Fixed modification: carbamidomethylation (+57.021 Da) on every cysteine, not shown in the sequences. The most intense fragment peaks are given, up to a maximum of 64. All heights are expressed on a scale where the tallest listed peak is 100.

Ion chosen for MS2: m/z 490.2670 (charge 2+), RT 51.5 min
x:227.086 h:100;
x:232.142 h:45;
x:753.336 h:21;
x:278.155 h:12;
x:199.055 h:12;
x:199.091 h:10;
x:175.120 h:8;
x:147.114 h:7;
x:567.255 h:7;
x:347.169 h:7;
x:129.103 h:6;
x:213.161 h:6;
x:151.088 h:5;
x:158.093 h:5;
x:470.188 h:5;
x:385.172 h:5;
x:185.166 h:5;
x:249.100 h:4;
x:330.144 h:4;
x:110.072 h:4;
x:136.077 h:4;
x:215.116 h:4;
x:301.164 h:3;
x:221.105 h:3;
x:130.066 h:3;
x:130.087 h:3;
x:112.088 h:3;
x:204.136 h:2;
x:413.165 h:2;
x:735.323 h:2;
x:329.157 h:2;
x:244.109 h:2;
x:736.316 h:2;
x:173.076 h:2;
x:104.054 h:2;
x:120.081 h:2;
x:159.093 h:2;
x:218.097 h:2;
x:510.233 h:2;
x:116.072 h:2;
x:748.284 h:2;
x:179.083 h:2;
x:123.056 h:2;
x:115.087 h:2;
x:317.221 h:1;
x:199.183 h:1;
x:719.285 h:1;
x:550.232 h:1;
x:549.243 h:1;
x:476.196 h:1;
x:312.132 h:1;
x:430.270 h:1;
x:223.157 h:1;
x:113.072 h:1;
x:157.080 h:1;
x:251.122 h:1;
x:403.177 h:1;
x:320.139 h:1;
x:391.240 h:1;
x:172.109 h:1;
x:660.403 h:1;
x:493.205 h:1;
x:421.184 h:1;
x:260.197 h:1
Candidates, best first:
#1 (pyro)-QHATIEIGK (very likely, 90%)
Formula: C43H70N12O14 | Monoisotopic mass: 978.5134 Da | Error: +6.1 ppm | Intensity explained: 10% | Backbone bonds with an ion: 6 of 8 | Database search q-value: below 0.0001 | Stretches of unproven order: Q1-H2, I5-E6
Ions assigned:
- immonium H, 110.072
- y1-H2O, 129.103
- y1-NH3, 130.087
- y1, 147.114
- y2, 204.136
- a2, 221.105
- b2, 249.100
- y3, 317.221
- b3, 320.139
- b4-H2O, 403.177
- b4, 421.184
- y6, 660.403

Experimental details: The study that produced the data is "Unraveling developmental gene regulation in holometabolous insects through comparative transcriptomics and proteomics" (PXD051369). The sample under study is from Bombyx mori. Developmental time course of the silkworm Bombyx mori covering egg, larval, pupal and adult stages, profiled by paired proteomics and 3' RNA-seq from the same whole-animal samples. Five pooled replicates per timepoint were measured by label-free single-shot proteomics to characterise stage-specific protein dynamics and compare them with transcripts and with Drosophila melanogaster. Conditions of this sample: material: whole animal; time: egg, freshly laid (white); stage: egg. Proteolytic enzyme: trypsin. MS/MS on Orbitrap Exploris 480, fragmentation by HCD.